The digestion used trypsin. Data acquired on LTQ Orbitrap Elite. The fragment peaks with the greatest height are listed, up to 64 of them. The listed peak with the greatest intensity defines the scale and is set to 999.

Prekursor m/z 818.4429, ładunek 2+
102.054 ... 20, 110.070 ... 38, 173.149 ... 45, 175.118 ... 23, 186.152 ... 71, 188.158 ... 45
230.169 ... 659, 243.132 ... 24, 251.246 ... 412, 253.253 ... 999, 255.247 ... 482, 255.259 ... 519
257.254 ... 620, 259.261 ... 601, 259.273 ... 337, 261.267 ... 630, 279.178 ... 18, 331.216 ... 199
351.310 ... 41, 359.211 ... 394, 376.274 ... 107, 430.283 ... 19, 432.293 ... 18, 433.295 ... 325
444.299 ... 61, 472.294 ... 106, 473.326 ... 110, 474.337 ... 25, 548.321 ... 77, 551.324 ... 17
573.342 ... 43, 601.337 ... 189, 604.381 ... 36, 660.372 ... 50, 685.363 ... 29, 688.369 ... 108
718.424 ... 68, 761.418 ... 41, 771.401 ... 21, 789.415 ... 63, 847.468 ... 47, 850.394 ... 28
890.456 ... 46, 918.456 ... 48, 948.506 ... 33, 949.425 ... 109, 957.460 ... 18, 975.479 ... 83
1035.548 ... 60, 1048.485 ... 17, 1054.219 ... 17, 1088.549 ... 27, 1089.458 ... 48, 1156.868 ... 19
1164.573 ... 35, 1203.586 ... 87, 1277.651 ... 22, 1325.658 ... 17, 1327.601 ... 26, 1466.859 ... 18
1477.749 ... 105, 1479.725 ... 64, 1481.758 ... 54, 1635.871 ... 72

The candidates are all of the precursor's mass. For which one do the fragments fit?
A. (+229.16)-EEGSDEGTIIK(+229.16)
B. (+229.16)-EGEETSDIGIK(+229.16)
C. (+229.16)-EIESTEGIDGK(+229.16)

C - (+229.16)-EIESTEGIDGK(+229.16). b and y ion matches: 2 for A, 2 for B and 15 for C.

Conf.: 0.99
Assignments:
- 102.054: imm E
- 230.169: cleaved tag
- 331.216: a1
- 359.211: b1
- 376.274: y1
- 433.295: y2
- 444.299: a2
- 472.294: b2
- 548.321: y3
- 573.342: a3
- 601.337: b3
- 660.372: a4
- 688.369: b4
- 718.424: y5
- 761.418: a5
- 771.401: b5-H2O
- 789.415: b5
- 847.468: y6
- 890.456: a6
- 918.456: b6
- 948.506: y7
- 957.460: b7-H2O
- 975.479: b7
- 1035.548: y8
- 1203.586: b9
- 1635.871: prec